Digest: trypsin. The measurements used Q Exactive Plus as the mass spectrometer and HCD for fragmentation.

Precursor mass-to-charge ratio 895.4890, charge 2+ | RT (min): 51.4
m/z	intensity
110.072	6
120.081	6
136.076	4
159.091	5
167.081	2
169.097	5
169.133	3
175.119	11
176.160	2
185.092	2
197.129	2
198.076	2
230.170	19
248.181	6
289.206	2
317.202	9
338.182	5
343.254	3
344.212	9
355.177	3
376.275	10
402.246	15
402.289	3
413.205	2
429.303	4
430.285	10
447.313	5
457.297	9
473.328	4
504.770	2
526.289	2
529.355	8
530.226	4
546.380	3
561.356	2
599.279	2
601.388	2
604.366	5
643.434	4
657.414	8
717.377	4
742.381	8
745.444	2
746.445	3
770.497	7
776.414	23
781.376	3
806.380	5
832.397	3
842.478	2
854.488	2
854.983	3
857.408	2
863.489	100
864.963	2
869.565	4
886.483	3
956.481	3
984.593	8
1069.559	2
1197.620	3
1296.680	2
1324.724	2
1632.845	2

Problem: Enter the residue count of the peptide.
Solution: The peptide has 14 residues.

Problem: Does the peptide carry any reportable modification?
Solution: Yes. To be listed: a TMT 6/10/11-plex tag on the N-terminus and oxidation on M8.

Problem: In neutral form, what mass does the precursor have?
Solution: A neutral mass of 1788.963 Da follows from (m/z − 1.00728) × 2.

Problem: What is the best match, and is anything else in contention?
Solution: [TMT6plex]-SIVQLVDM[Oxidation]AADQVR [0.99]

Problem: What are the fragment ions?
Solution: y1 at 175.119, tag ion at 230.170, a1 at 289.206, b1 at 317.202, y3 at 402.246, a2 at 402.289, b2 at 430.285, b3 at 529.355, b4 at 657.414, y7-CH4SO at 742.381, b5 at 770.497, y7 at 806.380, y8-CH4SO at 857.408, parent-CH4SO++ at 863.489, b6 at 869.565, parent-H2O++ at 886.483, y9-CH4SO at 956.481, b7 at 984.593, y10-CH4SO at 1069.559, y11-CH4SO at 1197.620, b11-CH4SO at 1324.724

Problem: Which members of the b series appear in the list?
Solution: b1, b2, b3, b4, b5, b6 and b7.

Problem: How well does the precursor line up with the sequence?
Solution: The mass error is +1.5 ppm, as the calculated m/z is 895.4876.

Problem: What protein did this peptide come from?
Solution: HAMP domain-containing protein (E8L03_05900, A0ABX6NFC7), residues 547 to 560; it is shared, with other genes numbering 1.